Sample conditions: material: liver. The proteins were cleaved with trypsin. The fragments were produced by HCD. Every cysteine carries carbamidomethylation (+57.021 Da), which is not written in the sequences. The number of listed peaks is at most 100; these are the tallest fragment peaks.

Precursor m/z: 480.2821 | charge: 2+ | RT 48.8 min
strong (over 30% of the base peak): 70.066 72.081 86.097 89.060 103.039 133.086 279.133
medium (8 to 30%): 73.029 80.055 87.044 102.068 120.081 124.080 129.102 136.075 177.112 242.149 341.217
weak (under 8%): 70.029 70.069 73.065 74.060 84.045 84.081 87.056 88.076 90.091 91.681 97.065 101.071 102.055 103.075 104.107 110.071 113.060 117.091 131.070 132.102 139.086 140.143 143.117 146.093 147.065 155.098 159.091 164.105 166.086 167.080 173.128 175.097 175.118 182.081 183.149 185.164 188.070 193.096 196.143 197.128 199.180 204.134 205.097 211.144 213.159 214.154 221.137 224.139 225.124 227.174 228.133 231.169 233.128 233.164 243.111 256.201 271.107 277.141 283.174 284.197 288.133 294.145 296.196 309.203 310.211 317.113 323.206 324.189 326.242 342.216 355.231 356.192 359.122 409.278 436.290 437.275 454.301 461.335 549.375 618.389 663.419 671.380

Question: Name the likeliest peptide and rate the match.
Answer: QLVLLNPY
P(correct): 95%

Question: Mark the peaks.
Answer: 70.07 = imm P; 72.08 = imm V; 84.05 = imm Q-NH3; 86.10 = imm L/I; 87.06 = imm N; 101.07 = a1; 136.08 = imm Y; 182.08 = y1; 185.16 = internal-LV-CO; 199.18 = internal-LL-CO; 213.16 = internal-LV; 214.15 = a2; 224.14 = b2-H2O; 225.12 = b2-NH3; 227.17 = internal-LL; 228.13 = internal-LN; 242.15 = b2; 279.13 = y2; 323.21 = b3-H2O; 324.19 = b3-NH3; 326.24 = internal-LVL; 341.22 = b3; 436.29 = b4-H2O; 437.28 = b4-NH3; 454.30 = b4; 549.38 = b5-H2O; 663.42 = b6-H2O

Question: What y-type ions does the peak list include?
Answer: y1 and y2.

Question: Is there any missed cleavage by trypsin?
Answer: Zero.